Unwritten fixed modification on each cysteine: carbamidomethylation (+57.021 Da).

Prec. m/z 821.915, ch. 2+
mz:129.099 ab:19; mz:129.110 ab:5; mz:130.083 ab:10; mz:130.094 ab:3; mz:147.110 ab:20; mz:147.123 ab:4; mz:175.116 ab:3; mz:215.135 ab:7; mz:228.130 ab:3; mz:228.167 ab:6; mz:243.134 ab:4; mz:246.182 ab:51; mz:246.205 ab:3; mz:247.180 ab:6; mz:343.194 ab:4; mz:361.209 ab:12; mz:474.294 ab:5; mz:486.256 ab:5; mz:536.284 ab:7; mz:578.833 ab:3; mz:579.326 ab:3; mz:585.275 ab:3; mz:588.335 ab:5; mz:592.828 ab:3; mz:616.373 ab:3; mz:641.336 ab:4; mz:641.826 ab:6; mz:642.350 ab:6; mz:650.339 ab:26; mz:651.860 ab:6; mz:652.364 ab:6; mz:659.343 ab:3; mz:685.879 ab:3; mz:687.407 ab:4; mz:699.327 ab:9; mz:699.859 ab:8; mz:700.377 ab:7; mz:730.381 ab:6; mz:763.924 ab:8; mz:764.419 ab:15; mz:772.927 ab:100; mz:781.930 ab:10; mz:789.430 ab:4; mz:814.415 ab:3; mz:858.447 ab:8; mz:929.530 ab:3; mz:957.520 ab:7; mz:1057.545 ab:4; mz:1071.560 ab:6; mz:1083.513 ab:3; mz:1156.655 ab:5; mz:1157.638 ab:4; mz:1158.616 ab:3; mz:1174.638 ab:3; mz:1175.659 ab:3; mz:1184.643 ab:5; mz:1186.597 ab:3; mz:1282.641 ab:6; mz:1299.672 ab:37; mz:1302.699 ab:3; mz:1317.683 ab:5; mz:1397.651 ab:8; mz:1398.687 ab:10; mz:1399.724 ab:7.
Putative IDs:
* LEKDRFS[Phospho]VNLDVK [99%]
Monoisotopic mass: 1641.8127 Da
Bond coverage: 9 of 12
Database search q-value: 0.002
Taxon: Homo sapiens
Matched peaks: 246.182 (y(2)), 361.209 (y(3)), 474.294 (y(4)), 588.335 (y(5)), 687.407 (y(6)), 243.134 (b(2)), 486.256 (b(4)), 642.350 (b(5)), 789.430 (b(6)), 585.275 (b(9)++), 1282.641 (b(10)), 1397.651 (b(11)), 699.327 (b(11)++), 343.194 (y(3)-H2O), 1174.638 (y(10)-H3PO4), 1302.699 (y(11)-H3PO4), 651.860 (y(11)-H3PO4++), 858.447 (b(7)-H3PO4), 957.520 (b(8)-H3PO4), 1071.560 (b(9)-H3PO4), 536.284 (b(9)-H3PO4++), 1184.643 (b(10)-H3PO4), 592.828 (b(10)-H3PO4++), 1299.672 (b(11)-H3PO4), 650.339 (b(11)-H3PO4++), 215.135 (a(2)), 772.927 (precursor-H3PO4++), 652.364 (y(11)-H3PO4++ iso1)

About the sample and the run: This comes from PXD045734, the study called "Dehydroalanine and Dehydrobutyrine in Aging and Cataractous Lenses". Sampled organism(s): Homo sapiens. Recorded for this sample: material: lens fiber cells; extract: urea-insoluble fraction. Proteins were cut into peptides with trypsin. Acquired on Q Exactive with HCD.